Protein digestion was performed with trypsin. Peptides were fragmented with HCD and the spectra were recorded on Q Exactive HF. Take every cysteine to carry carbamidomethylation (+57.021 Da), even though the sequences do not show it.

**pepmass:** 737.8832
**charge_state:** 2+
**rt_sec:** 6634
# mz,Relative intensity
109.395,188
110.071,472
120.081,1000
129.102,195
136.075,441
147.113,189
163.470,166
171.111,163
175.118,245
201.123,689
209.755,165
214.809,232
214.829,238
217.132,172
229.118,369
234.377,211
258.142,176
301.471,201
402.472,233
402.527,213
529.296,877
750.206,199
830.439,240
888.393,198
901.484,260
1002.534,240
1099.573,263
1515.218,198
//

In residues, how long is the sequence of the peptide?
14 amino acid residues.

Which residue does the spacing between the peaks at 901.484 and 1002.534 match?
The gap equals 101.050 and corresponds to threonine (T), which has a residue mass of 101.048.

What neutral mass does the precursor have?
A neutral mass of 1473.752 Da follows from (m/z − 1.00728) × 2.

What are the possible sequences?
* EVFPTAGLMPGVEK	0.99

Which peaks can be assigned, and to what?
{"120.081": "imm F", "129.102": "y1-H2O", "147.113": "y1", "171.111": "int. GL", "201.123": "a2", "229.118": "b2", "258.142": "y2-H2O", "529.296": "y5", "830.439": "y8", "901.484": "y9", "1002.534": "y10", "1099.573": "y11"}

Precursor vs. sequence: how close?
theoretical_mz=737.8842; error=-1.3 ppm.

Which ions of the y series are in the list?
y1, y5, y8, y9, y10 and y11.